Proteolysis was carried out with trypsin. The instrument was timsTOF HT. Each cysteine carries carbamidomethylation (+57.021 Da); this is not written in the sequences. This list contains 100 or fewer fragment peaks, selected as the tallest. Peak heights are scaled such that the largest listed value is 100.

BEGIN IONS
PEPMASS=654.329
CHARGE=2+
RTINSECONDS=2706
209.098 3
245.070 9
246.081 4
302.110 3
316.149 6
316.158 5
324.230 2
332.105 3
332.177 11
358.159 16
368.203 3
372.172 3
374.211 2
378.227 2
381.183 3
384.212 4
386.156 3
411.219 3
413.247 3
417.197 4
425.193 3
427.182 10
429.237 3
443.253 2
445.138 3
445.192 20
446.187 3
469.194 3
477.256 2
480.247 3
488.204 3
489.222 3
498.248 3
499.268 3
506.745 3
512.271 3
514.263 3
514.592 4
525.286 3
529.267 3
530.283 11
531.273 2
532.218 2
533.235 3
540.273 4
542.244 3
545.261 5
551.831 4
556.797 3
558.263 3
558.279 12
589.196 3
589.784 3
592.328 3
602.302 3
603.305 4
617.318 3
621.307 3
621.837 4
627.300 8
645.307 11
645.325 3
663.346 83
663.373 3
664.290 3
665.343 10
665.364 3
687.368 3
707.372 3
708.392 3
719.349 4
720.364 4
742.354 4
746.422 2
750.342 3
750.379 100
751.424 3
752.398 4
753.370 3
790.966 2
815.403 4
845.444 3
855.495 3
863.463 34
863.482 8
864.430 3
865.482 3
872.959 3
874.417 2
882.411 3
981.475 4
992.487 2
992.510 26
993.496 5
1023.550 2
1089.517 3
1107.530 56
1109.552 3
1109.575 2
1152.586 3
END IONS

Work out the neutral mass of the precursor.
1306.643 Da, i.e. (m/z − 1.00728) × 2.

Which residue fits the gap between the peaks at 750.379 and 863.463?
Observed 113.084, residue mass 113.084, matched to leucine or isoleucine (L/I).

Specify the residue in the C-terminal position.
Arginine (R)

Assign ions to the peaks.
y5	663.35
y5++	332.18
y6 +S	750.38
y7 +L	863.46
y8 +E	992.51
y9 +D	1107.53
b3 +SLD	316.15
b4 +E	445.19
b5 +L	558.28
b6 +S	645.31
b7 +P	742.35
y7-H2O	845.44
y9-H2O	1089.52
y9-H2O++	545.26
y10-NH3++	602.30
b4-H2O	427.18
b5-H2O	540.27
b6-H2O	627.30
a4	417.20
a5	530.28
a6	617.32
precursor-H2O++	645.33
internal LDE	358.16
internal PYL	374.21

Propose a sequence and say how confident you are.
{"SLDELSPYLDR": 0.99}

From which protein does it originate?
Phospholipase D-like domain-containing protein (NEF87_000212, A0ABY6HNF3), residues 73 to 83.

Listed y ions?
y5, y6, y7, y8 and y9.

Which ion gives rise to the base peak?
The signal at m/z 750.379 is annotated y6: the last 6 residues (SPYLDR), charge 1+.